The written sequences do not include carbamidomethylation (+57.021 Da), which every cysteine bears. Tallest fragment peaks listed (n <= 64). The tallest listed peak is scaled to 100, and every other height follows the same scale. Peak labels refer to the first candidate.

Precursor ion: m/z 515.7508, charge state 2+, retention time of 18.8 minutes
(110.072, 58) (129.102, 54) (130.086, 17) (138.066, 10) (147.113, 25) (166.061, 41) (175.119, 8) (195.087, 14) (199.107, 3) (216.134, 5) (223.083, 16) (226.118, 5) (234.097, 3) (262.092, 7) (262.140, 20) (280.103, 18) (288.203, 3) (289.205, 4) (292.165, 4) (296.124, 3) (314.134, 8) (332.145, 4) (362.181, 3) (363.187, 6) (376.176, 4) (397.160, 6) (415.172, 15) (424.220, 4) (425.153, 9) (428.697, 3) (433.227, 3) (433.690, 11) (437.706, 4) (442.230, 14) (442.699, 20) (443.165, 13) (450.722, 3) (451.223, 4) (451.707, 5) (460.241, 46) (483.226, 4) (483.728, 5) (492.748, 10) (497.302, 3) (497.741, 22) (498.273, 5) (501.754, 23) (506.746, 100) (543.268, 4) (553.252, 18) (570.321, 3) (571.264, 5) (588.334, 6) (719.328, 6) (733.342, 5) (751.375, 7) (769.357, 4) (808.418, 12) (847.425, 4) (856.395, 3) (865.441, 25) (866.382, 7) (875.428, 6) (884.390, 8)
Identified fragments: 147.113 y1, 262.140 y2, 363.187 y3, 460.241 y4, 588.334 y5, 808.418 y7, 865.441 y8, 433.227 y8^2, 166.061 b1, 223.083 b2, 280.103 b3, 443.165 b4, 571.264 b5, 769.357 b7, 884.390 b8, 442.699 b8^2, 129.102 y1-H2O, 130.086 y1-NH3, 442.230 y4-H2O, 570.321 y5-H2O, 847.425 y8-H2O, 424.220 y8-H2O^2, 262.092 b3-H2O, 425.153 b4-H2O, 553.252 b5-H2O, 376.176 b7-H2O^2, 866.382 b8-H2O, 433.690 b8-H2O^2, 138.066 a1, 195.087 a2, 415.172 a4, 543.268 a5, 856.395 a8, 506.746 prec-H2O^2, 199.107 internal-PT, 292.165 internal-YK, 296.124 internal-PTD-H2O, 314.134 internal-PTD, 110.072 immonium H
Call: [+27.9949]-HGGYKPTDK
Confidence: very likely, 90%
Competing matches: none
Formula: C45H67N13O15; Share of listed intensity explained: 80%; Source protein: Creatine kinase M-type (Ckm, P07310); Observed mass: 1029.487 Da

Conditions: The sample was taken from Mus musculus. Sample conditions: genotype: wild type; material: skeletal muscle; extract: integral membrane fraction (carbonate-extracted); time: adult. The proteins were cleaved with trypsin.